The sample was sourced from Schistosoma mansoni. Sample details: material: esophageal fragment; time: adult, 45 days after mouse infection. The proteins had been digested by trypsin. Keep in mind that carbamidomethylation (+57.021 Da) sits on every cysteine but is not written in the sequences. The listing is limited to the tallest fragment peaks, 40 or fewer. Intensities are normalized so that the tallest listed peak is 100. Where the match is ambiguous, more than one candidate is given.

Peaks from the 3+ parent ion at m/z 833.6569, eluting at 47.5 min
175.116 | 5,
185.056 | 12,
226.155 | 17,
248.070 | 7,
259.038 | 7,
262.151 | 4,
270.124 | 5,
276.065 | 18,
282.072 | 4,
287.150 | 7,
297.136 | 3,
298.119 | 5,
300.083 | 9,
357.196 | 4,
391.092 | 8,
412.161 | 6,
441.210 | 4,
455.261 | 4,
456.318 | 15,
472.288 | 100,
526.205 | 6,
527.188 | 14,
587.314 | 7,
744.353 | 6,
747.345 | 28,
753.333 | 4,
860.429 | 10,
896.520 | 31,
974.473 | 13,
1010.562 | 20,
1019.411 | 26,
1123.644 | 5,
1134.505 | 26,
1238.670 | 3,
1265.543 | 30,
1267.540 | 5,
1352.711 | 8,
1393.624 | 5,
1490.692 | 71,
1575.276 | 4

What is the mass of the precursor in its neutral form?
It comes to 2497.949 Da, via (m/z − 1.00728) × 3.

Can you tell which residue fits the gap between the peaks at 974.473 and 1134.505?
The interval measures 160.032 and matches cysteine (C) with carbamidomethylation, residue mass 160.031.

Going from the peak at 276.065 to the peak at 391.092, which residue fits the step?
The gap is 115.027, which matches aspartate (D), residue mass 115.027.

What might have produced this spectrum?
DCDDGSDEDPKMCNICDPLSR (secure, 99%)

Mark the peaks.
y4 (472.29); y12 (1490.69); y10 (1265.54); y6 (747.35); y9 (1134.51); b2 (276.07); int(PK) (226.16); y8 (974.47); y7 (860.43); b3 (391.09); a2 (248.07); y5 (587.31); int(PKMCNI) (744.35); y1 (175.12); int(PKM) (357.20); y4-NH3 (455.26); y2 (262.15)
Likely also present: QWNDINPTNQPVIK, charge 2, m/z 833.93; its peaks: y4 (456.32); y8 (896.52); y9 (1010.56); y10 (1123.64); y11 (1238.67); y12 (1352.71)